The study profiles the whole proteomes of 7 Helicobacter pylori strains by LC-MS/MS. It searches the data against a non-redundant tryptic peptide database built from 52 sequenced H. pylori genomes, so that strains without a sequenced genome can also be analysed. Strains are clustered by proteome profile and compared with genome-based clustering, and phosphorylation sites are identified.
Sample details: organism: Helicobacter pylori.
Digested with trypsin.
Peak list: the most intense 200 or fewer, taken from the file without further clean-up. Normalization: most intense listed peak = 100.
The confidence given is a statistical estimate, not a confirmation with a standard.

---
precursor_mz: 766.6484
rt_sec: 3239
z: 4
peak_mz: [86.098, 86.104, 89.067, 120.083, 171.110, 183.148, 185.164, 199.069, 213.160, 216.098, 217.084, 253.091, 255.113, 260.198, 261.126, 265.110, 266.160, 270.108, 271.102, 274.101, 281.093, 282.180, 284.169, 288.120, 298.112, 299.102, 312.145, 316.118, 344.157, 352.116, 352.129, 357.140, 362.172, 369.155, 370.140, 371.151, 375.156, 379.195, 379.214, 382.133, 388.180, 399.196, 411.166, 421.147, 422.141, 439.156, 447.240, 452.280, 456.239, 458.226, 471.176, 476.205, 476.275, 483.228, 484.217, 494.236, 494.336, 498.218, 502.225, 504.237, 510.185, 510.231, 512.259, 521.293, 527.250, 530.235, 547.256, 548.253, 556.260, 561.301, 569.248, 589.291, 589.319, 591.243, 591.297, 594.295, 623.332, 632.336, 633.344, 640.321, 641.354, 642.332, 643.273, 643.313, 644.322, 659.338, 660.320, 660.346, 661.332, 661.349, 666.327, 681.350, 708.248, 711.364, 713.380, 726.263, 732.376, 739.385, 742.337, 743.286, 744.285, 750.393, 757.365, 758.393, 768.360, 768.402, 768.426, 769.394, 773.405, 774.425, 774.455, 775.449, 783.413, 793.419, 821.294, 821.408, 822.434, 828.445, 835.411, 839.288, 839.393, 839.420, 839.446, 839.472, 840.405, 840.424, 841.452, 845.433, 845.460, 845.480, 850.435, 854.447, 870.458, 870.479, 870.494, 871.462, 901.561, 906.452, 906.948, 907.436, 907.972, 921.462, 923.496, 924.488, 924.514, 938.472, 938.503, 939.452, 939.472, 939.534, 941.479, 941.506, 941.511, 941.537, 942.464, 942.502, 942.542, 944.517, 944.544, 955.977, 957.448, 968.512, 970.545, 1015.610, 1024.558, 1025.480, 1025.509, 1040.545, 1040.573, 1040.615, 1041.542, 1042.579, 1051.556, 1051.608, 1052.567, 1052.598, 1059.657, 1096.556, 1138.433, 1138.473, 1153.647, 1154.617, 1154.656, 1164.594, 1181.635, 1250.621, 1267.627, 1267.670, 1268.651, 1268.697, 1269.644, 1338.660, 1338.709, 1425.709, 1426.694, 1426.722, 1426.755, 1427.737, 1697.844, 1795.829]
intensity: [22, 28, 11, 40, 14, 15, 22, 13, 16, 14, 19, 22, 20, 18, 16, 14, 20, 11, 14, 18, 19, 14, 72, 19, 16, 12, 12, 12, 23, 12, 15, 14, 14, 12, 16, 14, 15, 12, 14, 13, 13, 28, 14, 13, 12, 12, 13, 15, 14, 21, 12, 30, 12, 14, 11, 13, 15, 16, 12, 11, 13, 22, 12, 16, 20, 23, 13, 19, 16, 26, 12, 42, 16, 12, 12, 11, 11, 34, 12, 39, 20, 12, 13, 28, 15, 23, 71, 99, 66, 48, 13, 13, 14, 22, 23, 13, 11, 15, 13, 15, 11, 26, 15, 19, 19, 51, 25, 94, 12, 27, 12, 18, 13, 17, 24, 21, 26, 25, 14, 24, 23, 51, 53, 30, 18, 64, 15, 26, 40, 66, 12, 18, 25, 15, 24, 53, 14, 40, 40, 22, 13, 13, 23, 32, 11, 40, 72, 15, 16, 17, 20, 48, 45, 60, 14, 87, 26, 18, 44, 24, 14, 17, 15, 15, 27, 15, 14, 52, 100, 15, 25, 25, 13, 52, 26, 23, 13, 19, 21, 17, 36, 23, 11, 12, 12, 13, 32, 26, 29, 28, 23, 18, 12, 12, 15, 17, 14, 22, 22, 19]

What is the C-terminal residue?
Lysine, K.

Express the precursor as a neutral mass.
First m/z − 1.00728, then × 4: 3062.564 Da.

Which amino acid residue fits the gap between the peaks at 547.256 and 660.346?
Observed difference: 113.090. Matching residue: leucine or isoleucine (L/I). Residue mass: 113.084.

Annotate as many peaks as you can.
[(1040.573, "b10"), (660.346, "b6"), (938.503, "y9"), (284.169, "y2"), (661.332, "y13-NH3++"), (840.424, "y18-H2O++"), (839.446, "y8"), (1051.608, "y10"), (768.402, "y7"), (661.349, "b6 iso1"), (941.511, "b9"), (906.948, "y19++ iso1"), (906.452, "y19++"), (1153.647, "b11"), (632.336, "a6"), (924.488, "b9-NH3"), (643.313, "b6-NH3"), (399.196, "y3"), (1267.670, "y12"), (750.393, "y7-H2O"), (870.458, "b8"), (955.977, "y20++"), (923.496, "b9-H2O"), (344.157, "internal PYT-H2O"), (713.380, "y14++"), (1697.844, "y18"), (86.098, "immonium L/I"), (711.364, "y6"), (1427.737, "y14 iso2"), (510.231, "y4-NH3"), (527.250, "y4"), (266.160, "y2-H2O"), (288.120, "internal ASE"), (1426.722, "y14 iso1"), (739.385, "b7-H2O"), (494.336, "internal PIAVL"), (644.322, "b6-NH3 iso1"), (216.098, "internal GSA"), (362.172, "internal PYT"), (282.180, "internal PIA"), (783.413, "y16-H2O++"), (921.462, "y9-NH3"), (547.256, "b5"), (1250.621, "y12-NH3"), (494.236, "internal LQDH"), (633.344, "a6 iso1"), (642.332, "b6-H2O"), (1425.709, "y14"), (1338.709, "y13"), (270.108, "internal ASE-H2O"), (1154.656, "b11 iso1")]

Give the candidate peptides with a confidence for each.
APYTNLPIAVLVNGGSASASEIVAGALQDHK
Confidence: high, 99%

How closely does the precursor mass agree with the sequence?
m/z (calc) = 766.6582; error = -12.8 ppm.

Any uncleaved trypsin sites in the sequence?
There are none.

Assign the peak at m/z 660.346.
The identity of the m/z 660.346 peak is b6: the first 6 residues (APYTNL), charge 1+.

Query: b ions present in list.
b5, b6, b8, b9, b10 and b11.